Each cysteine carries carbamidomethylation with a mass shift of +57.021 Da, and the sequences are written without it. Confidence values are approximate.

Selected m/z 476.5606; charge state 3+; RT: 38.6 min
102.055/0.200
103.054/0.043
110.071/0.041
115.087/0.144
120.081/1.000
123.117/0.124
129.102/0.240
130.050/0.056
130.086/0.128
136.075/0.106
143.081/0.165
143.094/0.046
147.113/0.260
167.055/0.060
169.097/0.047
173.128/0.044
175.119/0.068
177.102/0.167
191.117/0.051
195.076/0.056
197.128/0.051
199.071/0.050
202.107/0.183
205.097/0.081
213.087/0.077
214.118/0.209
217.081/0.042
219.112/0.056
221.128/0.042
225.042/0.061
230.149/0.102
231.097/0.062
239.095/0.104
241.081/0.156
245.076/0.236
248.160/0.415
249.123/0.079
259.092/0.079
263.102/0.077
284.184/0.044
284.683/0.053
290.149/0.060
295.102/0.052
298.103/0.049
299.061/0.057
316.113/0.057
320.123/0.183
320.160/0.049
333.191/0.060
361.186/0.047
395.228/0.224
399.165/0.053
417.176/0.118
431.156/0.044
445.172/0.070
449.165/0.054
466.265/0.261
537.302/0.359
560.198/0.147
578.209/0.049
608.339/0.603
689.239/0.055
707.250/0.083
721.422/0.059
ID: EEGFDEIAAAFTK
How sure: 99%
Elemental formula: C64H94N14O23; Cleavages seen: 10 of 12; Protein match: Rubrerythrin (Cthe_0860, A3DDR5); Location: 117-129; Organism: Acetivibrio thermocellus; Measured neutral mass: 1426.660 Da; Order not fixed by the main ion series: F4-D5
Explained peaks: a1+ 102.055 | internal-AA-CO 115.087 | immonium F 120.081 | y1-H2O+ 129.102 | y1-NH3+ 130.086 | internal-AA 143.081 | y1+ 147.113 | internal-GF-CO 177.102 | internal-AF-CO 191.117 | internal-GF 205.097 | internal-AAA 214.118 | internal-DE-CO 217.081 | internal-AF 219.112 | internal-FT-CO 221.128 | y2-H2O+ 230.149 | a2+ 231.097 | b2-H2O+ 241.081 | internal-DE 245.076 | y2+ 248.160 | internal-FT 249.123 | b2+ 259.092 | internal-FD 263.102 | internal-AAF 290.149 | b3-H2O+ 298.103 | b3+ 316.113 | internal-GFD 320.123 | internal-AFT 320.160 | internal-AAAF 361.186 | y3+ 395.228 | b4-H2O+ 445.172 | internal-EGFD 449.165 | y4+ 466.265 | y5+ 537.302 | b5-H2O+ 560.198 | b5+ 578.209 | y6+ 608.339 | b6-H2O+ 689.239 | b6+ 707.250 | y7+ 721.422

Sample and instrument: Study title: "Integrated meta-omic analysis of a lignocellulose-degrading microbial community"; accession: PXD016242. Digestion enzyme: trypsin. The measurements used Q Exactive as the mass spectrometer and HCD for fragmentation.